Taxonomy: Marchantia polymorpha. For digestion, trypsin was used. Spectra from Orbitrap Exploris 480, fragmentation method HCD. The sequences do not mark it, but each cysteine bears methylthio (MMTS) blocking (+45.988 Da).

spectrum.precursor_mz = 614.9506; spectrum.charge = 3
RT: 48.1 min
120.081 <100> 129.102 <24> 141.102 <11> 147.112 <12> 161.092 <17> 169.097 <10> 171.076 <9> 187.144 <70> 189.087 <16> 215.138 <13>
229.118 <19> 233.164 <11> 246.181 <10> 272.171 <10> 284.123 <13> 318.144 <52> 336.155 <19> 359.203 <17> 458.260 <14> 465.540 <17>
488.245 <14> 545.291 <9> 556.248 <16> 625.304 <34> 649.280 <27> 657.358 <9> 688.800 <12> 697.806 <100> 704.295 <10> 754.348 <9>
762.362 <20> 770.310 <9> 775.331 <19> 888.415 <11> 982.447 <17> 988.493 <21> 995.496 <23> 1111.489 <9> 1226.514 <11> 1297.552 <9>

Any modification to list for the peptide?
No, none to report.

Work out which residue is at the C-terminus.
R, arginine.

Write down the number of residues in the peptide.
16 residues in total.

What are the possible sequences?
TSFLPADEGYHHESPR
Est. probability: 99%

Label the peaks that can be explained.
272.171,y2
359.203,y3
488.245,y4
625.304,y5
762.362,y6
982.447,y8
1111.489,y9
556.248,y9++
1226.514,y10
1297.552,y11
649.280,y11++
697.806,y12++
754.348,y13++
189.087,b2
336.155,b3
688.800,y12-H2O++
171.076,b2-H2O
318.144,b3-H2O
161.092,a2
141.102,int(PA-CO)
169.097,int(PA)
284.123,int(PAD)
120.081,Imm-F

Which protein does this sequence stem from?
PLAC8 family protein (Mp_5g18280, A0AAF6BJP2), residues 700 to 715 (shared; other genes: 1).

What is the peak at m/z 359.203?
It is y3 at m/z 359.203: the last 3 residues (SPR), charge 1+.

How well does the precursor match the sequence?
The deviation from the calculated m/z of 614.9517 is -1.8 ppm.

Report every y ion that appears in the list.
y2, y3, y4, y5, y6, y8, y9, y10, y11, y12 and y13.